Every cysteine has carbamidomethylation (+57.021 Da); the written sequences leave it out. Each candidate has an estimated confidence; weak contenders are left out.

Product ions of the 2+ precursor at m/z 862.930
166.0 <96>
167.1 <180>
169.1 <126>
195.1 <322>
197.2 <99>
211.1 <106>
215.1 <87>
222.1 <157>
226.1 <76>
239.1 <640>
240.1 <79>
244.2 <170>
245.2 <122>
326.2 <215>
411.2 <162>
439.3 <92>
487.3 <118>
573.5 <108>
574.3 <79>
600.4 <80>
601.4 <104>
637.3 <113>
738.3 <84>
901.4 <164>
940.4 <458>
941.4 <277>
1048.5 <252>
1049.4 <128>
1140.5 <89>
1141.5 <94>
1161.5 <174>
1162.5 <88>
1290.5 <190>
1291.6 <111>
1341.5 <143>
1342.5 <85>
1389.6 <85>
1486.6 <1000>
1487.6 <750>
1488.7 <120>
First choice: THPVEIFYTPEPER[Label:13C(6)15N(4)]
Reliability: 0.99
Source protein: ATP-dependent RNA helicase DHX15 (DHX15, O43143)
Protein positions: 316-329
Neutral mass: 1723.845 Da
Order not fixed by the main ion series: T1-H2, P10-E11, P12-R14
Fragment annotation: 167.1 [y1-H2O] | 211.1 [a2] | 222.1 [b2-NH3] | 239.1 [b2] | 411.2 [y3] | 637.3 [y5] | 738.3 [y6] | 901.4 [y7] | 1048.5 [y8] | 1049.4 [y8 iso1] | 1161.5 [y9] | 1162.5 [y9 iso1] | 1290.5 [y10] | 1291.6 [y10 iso1] | 1389.6 [y11] | 1486.6 [y12] | 1487.6 [y12 iso1]

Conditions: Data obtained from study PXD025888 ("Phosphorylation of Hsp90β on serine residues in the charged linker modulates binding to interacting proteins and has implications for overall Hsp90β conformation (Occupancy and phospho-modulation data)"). Origin (species): Homo sapiens. Recorded on Orbitrap Fusion. Expect fragment mass errors of up to 0.5 m/z.